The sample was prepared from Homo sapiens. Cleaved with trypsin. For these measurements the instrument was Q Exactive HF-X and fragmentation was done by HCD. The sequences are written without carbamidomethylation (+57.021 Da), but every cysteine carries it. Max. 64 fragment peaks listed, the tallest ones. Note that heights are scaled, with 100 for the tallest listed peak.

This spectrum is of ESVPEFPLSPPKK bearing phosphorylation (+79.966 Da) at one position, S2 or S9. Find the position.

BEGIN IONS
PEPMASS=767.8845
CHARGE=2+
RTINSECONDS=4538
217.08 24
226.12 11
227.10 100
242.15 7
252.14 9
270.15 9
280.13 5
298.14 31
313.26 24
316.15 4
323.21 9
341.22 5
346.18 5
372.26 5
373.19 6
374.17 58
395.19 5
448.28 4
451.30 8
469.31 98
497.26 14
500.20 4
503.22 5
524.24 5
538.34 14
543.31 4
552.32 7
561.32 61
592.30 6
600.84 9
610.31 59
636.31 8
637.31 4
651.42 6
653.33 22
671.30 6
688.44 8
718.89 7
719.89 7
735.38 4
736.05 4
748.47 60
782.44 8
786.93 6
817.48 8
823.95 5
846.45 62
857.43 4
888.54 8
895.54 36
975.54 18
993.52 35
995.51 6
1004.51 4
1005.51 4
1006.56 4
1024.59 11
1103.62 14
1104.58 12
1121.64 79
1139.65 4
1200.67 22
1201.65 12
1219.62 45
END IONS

The ions y10 2+ at 610.31, y7 at 846.45 and y10 at 1219.62 fit S9 and not S2. The site turns out to be S9: ESVPEFPLS[Phospho]PPKK.

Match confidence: 0.99
Peaks accounted for: 227.10 internal PE; 469.31 y4; 1121.64 y10-H3PO4; 846.45 y7; 561.32 y10-H3PO4 2+; 748.47 y7-H3PO4; 610.31 y10 2+; 374.17 internal PEF; 1219.62 y10; 895.54 y8-H3PO4; 993.52 y8; 298.14 b3-H2O; 217.08 b2; 497.26 y8 2+; 538.34 y5-H3PO4; 1024.59 y9-H3PO4; 323.21 internal PPK; 636.31 y5; 451.30 y4-H2O; 718.89 parent-H3PO4 2+; 671.30 b6-H2O; 651.42 y6-H3PO4; 524.24 b5-H2O; 372.26 y3; 395.19 b4-H2O; 316.15 b3; 448.28 y8-H3PO4 2+